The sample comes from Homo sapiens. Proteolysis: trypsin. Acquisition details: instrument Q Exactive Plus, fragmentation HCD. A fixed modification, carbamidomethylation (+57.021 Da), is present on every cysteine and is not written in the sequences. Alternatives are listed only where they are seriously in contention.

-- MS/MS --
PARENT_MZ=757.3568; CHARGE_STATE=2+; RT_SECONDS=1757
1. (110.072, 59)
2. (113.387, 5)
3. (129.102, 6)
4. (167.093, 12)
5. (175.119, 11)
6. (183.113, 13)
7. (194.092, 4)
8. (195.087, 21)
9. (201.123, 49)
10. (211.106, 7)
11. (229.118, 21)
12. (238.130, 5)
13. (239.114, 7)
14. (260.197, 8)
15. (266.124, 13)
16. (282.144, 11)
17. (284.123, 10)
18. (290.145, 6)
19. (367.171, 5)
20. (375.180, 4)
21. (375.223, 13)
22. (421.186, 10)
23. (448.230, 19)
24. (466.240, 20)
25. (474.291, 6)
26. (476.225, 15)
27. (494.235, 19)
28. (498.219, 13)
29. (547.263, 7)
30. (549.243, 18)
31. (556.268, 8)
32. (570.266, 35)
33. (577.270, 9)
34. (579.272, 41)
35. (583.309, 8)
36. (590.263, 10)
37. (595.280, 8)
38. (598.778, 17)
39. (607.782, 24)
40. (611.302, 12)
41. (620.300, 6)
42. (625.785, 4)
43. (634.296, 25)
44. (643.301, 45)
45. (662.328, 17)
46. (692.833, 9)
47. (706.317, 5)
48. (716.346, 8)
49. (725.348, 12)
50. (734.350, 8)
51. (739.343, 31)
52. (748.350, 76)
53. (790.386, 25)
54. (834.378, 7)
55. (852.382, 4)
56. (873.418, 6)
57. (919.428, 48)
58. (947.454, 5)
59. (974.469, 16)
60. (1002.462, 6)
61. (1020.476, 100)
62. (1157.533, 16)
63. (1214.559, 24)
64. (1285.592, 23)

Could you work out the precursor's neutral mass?
A neutral mass of 1512.699 Da follows from (m/z − 1.00728) × 2.

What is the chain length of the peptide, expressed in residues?
Its length is 13 residues.

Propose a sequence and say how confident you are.
EVAGHTEQLQMS[Formyl]R (90%)

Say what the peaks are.
110.072 (immonium H), 167.093 (internal GH-CO), 175.119 (y1), 195.087 (internal GH), 201.123 (a2), 211.106 (b2-H2O), 229.118 (b2), 239.114 (internal HT), 266.124 (internal AGH), 282.144 (b3-H2O), 290.145 (y2), 367.171 (internal AGHT), 421.186 (y3), 466.240 (a5), 476.225 (b5-H2O), 494.235 (b5), 547.263 (b10²⁺), 549.243 (y4), 570.266 (y9-H2O²⁺), 577.270 (b6-H2O), 579.272 (y9²⁺), 595.280 (b6), 598.778 (y10-H2O²⁺), 607.782 (y10²⁺), 634.296 (y11-H2O²⁺), 643.301 (y11²⁺), 662.328 (y5), 692.833 (y12²⁺), 706.317 (b7-H2O), 748.350 (precursor-H2O²⁺), 790.386 (y6), 834.378 (b8-H2O), 852.382 (b8), 919.428 (y7), 947.454 (b9-H2O), 1002.462 (y8-H2O), 1020.476 (y8), 1157.533 (y9), 1214.559 (y10), 1285.592 (y11)

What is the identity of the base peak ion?
The peak at m/z 1020.476 belongs to y8, i.e. the last 8 residues (TEQLQMSR), charge 1+.

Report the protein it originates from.
Keratin, type I cytoskeletal 19 (KRT19, P08727), residues 281 to 293.

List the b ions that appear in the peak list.
b2, b5, b6, b8 and b10.

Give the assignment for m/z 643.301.
Peak at m/z 643.301, assigned y11²⁺: the last 11 residues (AGHTEQLQMSR), charge 2+.